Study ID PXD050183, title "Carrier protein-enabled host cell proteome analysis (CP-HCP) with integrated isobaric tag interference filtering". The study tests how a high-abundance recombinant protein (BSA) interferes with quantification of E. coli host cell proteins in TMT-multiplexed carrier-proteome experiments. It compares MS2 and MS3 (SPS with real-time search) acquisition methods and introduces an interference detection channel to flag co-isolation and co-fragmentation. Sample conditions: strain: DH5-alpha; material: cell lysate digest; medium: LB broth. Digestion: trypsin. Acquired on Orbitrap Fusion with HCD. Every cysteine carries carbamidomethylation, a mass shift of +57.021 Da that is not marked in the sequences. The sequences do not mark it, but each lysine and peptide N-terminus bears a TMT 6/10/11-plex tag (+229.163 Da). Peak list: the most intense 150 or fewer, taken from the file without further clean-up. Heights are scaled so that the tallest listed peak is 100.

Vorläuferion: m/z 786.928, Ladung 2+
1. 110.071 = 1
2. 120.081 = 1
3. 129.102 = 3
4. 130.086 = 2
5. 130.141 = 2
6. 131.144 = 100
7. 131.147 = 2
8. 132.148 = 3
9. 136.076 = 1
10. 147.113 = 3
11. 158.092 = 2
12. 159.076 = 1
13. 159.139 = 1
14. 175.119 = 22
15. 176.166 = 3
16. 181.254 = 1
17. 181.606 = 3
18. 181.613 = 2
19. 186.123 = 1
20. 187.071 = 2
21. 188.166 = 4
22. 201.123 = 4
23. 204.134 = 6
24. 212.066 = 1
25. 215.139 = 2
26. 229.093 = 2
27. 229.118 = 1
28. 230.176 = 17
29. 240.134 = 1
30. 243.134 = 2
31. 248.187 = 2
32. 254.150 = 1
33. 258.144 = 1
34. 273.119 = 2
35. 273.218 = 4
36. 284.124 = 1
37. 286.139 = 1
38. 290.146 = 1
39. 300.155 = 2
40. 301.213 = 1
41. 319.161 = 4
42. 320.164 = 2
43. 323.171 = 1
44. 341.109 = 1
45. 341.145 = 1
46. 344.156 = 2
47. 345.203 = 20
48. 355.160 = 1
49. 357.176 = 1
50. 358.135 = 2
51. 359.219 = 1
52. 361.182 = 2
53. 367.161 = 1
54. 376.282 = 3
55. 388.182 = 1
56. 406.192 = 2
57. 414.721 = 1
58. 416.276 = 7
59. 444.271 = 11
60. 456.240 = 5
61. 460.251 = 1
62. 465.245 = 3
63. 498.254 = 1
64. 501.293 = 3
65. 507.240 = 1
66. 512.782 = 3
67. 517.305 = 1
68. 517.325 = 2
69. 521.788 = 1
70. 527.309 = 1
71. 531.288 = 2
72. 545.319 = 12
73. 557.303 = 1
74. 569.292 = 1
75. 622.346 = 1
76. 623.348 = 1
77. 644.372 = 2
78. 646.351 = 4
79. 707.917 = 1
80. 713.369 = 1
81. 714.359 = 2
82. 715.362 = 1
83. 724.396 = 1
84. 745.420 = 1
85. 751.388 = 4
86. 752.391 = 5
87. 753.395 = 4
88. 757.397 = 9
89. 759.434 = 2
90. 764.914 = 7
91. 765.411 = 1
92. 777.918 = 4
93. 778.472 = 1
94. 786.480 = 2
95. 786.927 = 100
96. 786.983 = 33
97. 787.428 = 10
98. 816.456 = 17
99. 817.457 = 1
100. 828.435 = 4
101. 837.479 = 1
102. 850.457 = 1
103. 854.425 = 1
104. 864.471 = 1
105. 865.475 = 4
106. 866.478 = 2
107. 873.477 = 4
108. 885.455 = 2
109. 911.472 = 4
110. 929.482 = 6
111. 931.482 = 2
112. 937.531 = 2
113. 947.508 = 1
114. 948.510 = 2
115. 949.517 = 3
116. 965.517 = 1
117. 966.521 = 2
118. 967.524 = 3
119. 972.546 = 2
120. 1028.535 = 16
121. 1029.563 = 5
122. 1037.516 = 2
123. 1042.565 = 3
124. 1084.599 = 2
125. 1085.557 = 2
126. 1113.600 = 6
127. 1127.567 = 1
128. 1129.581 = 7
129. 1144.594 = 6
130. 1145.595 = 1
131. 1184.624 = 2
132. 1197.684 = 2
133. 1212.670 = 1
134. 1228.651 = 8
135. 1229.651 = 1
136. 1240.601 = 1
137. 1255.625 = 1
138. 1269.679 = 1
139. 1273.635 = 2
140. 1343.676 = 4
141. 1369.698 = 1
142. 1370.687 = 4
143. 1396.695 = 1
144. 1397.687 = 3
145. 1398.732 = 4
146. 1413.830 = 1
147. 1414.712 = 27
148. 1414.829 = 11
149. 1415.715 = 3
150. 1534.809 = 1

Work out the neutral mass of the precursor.
The m/z less the proton mass (1.00728), all multiplied by 2, is 1571.841 Da.

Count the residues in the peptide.
Length: 13 residues.

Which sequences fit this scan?
* DVTPDATLAVADR (0.99)

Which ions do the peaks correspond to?
130.141 [reporter], 131.144 [reporter], 131.147 [reporter], 132.148 [reporter iso1], 158.092 [y1-NH3], 159.076 [int DA-CO], 175.119 [y1], 187.071 [int DA], 201.123 [int VT], 215.139 [int TL], 273.119 [y2-NH3], 284.124 [int PDA], 286.139 [int VAD], 290.146 [y2], 344.156 [y3-NH3], 345.203 [b1], 357.176 [int AVAD], 361.182 [y3], 416.276 [a2], 444.271 [b2], 460.251 [y4], 498.254 [int PDATL], 517.325 [a3], 527.309 [b3-H2O], 531.288 [y5], 545.319 [b3], 569.292 [int PDATLA], 644.372 [y6], 745.420 [y7], 757.397 [b5], 777.918 [p-H2O++], 786.927 [p++], 787.428 [p++ iso1], 816.456 [y8], 817.457 [y8 iso1], 828.435 [b6], 911.472 [b7-H2O], 929.482 [b7], 931.482 [y9], 1028.535 [y10], 1042.565 [b8], 1113.600 [b9], 1129.581 [y11], 1212.670 [b10], 1228.651 [y12], 1229.651 [y12 iso1], 1398.732 [b12]